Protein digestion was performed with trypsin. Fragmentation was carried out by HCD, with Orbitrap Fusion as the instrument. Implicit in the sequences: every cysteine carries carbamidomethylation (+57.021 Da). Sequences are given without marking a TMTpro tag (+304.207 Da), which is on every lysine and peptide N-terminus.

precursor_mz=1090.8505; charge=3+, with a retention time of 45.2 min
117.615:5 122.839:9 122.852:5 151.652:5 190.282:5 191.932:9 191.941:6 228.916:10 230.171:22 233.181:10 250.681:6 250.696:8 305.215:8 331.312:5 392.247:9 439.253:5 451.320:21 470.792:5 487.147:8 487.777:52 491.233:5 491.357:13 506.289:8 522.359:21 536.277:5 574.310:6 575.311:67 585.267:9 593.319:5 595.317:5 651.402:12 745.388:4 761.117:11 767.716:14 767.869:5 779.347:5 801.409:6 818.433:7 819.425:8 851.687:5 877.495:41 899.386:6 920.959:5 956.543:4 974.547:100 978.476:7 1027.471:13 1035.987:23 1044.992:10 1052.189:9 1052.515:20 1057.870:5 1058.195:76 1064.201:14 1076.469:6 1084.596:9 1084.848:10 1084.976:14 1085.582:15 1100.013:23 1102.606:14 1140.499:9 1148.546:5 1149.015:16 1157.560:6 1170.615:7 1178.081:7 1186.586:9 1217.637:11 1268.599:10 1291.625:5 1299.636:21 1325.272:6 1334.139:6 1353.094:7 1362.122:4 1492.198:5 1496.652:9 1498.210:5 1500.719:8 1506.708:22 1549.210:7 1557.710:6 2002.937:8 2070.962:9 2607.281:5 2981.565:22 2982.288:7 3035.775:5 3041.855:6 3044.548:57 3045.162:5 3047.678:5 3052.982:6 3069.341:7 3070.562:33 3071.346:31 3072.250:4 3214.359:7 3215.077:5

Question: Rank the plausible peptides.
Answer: SNS(ph)PENRVPTQQSEDDQPPEEAK (very strong, 99%)

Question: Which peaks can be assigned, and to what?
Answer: cleaved tag (305.215); b1 (392.247); y5++ (439.253); y1 (451.320); y6++ (487.777); b2 (506.289); y2 (522.359); b7-H3PO4++ (536.277); b3-H3PO4 (575.311); b7++ (585.267); y3 (651.402); b5-H3PO4 (801.409); y5 (877.495); b5 (899.386); b14-H3PO4++ (920.959); y6-H2O (956.543); y6 (974.547); b15-H3PO4++ (978.476); b15++ (1027.471); b16-H3PO4++ (1035.987); prec-H3PO4+++ (1058.195); b16-NH3++ (1076.469); y7-H2O (1084.596); prec-H2O+++ (1084.848); b16++ (1084.976); y7-NH3 (1085.582); b17-H3PO4++ (1100.013); y7 (1102.606); b17-NH3++ (1140.499); b18-H3PO4++ (1148.546); b17++ (1149.015); b8-H3PO4 (1170.615); y18-NH3++ (1178.081); y18++ (1186.586); y8 (1217.637); b8 (1268.599); y20++ (1299.636); y21-H3PO4++ (1334.139); y15 (2002.937); b16-H3PO4 (2070.962)

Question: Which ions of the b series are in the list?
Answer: b1, b2, b5, b7, b8, b15, b16 and b17.

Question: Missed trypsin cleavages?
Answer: n = 1; after R7.

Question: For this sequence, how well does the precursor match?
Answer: Calculated m/z: 1090.8518; error: -1.2 ppm.